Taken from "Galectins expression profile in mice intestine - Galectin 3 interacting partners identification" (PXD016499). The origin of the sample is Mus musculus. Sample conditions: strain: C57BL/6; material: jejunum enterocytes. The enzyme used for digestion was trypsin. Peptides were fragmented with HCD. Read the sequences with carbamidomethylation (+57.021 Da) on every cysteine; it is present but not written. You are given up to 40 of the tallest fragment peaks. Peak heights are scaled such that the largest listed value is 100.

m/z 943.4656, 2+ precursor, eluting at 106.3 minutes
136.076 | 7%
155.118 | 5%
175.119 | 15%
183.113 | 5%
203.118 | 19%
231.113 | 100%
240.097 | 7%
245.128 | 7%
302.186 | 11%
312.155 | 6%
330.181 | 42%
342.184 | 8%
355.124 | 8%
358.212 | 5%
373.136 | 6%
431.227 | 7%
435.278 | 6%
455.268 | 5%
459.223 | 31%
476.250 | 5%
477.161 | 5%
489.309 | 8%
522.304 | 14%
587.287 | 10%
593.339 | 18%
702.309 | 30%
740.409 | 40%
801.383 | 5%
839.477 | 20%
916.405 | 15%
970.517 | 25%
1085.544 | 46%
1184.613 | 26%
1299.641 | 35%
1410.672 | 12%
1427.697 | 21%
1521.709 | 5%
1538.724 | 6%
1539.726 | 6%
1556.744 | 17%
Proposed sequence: (+26.02)-FGVEQDVDMVFASFIR - high, 90%
Precursor error: +4.6 ppm | Matched intensity: 88% | Bond coverage: 12 of 15 | Protein: Pyruvate kinase PKM (Pkm, P52480) | Protein positions: 231-246 | Taxon: Mus musculus | Observed mass: 1884.917 Da | Order not shown by the fragments: F1-G2, S13-I15
Peak labels:
136.076 | 7% unassigned
155.118 | 5% unassigned
175.119 | 15% y1
183.113 | 5% unassigned
203.118 | 19% a2
231.113 | 100% b2
240.097 | 7% unassigned
245.128 | 7% unassigned
302.186 | 11% a3
312.155 | 6% unassigned
330.181 | 42% b3
342.184 | 8% unassigned
355.124 | 8% int EQD-H2O
358.212 | 5% unassigned
373.136 | 6% int EQD
431.227 | 7% a4
435.278 | 6% unassigned
455.268 | 5% unassigned
459.223 | 31% b4
476.250 | 5% unassigned
477.161 | 5% unassigned
489.309 | 8% unassigned
522.304 | 14% y4
587.287 | 10% b5
593.339 | 18% y5
702.309 | 30% b6
740.409 | 40% y6
801.383 | 5% b7
839.477 | 20% y7
916.405 | 15% b8
970.517 | 25% y8
1085.544 | 46% y9
1184.613 | 26% y10
1299.641 | 35% y11
1410.672 | 12% y12-NH3
1427.697 | 21% y12
1521.709 | 5% unassigned
1538.724 | 6% y13-H2O
1539.726 | 6% y13-NH3
1556.744 | 17% y13